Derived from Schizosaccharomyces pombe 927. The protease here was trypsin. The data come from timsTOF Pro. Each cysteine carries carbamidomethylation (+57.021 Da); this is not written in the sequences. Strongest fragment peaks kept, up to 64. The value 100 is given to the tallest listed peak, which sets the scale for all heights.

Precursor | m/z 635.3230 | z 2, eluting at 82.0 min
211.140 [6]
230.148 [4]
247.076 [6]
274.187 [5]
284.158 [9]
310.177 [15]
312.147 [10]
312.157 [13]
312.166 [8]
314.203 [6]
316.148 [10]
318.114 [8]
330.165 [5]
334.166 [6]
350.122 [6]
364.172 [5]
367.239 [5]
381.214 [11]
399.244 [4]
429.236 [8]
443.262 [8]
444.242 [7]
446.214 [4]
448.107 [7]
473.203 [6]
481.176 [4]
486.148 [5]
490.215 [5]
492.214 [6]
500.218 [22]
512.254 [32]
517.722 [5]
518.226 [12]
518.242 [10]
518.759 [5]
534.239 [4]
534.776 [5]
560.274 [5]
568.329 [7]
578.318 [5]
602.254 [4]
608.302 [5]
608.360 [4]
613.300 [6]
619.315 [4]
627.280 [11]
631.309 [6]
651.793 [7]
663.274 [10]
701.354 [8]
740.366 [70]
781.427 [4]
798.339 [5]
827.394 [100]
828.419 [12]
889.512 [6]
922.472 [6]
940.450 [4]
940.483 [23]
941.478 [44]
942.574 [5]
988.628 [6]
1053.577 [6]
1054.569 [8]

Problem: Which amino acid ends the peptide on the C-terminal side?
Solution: Residue: lysine (K).

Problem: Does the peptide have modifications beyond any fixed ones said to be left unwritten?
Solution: No modification to report.

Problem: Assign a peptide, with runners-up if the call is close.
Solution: DTLLSLDMAYK (99%)

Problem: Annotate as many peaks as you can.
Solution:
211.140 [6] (n/a)
230.148 [4] (n/a)
247.076 [6] (internal DM)
274.187 [5] (n/a)
284.158 [9] (n/a)
310.177 [15] (y2)
312.147 [10] (n/a)
312.157 [13] (b3-H2O)
312.166 [8] (n/a)
314.203 [6] (n/a)
316.148 [10] (n/a)
318.114 [8] (internal DMA)
330.165 [5] (b3)
334.166 [6] (n/a)
350.122 [6] (n/a)
364.172 [5] (n/a)
367.239 [5] (n/a)
381.214 [11] (y3)
399.244 [4] (n/a)
429.236 [8] (internal LSLD)
443.262 [8] (n/a)
444.242 [7] (n/a)
446.214 [4] (n/a)
448.107 [7] (n/a)
473.203 [6] (n/a)
481.176 [4] (internal DMAY)
486.148 [5] (n/a)
490.215 [5] (n/a)
492.214 [6] (n/a)
500.218 [22] (n/a)
512.254 [32] (y4)
517.722 [5] (n/a)
518.226 [12] (n/a)
518.242 [10] (n/a)
518.759 [5] (n/a)
534.239 [4] (n/a)
534.776 [5] (n/a)
560.274 [5] (n/a)
568.329 [7] (n/a)
578.318 [5] (n/a)
602.254 [4] (n/a)
608.302 [5] (n/a)
608.360 [4] (n/a)
613.300 [6] (n/a)
619.315 [4] (n/a)
627.280 [11] (y5)
631.309 [6] (n/a)
651.793 [7] (n/a)
663.274 [10] (n/a)
701.354 [8] (n/a)
740.366 [70] (y6)
781.427 [4] (n/a)
798.339 [5] (n/a)
827.394 [100] (y7)
828.419 [12] (n/a)
889.512 [6] (n/a)
922.472 [6] (y8-H2O)
940.450 [4] (n/a)
940.483 [23] (y8)
941.478 [44] (n/a)
942.574 [5] (n/a)
988.628 [6] (n/a)
1053.577 [6] (y9)
1054.569 [8] (n/a)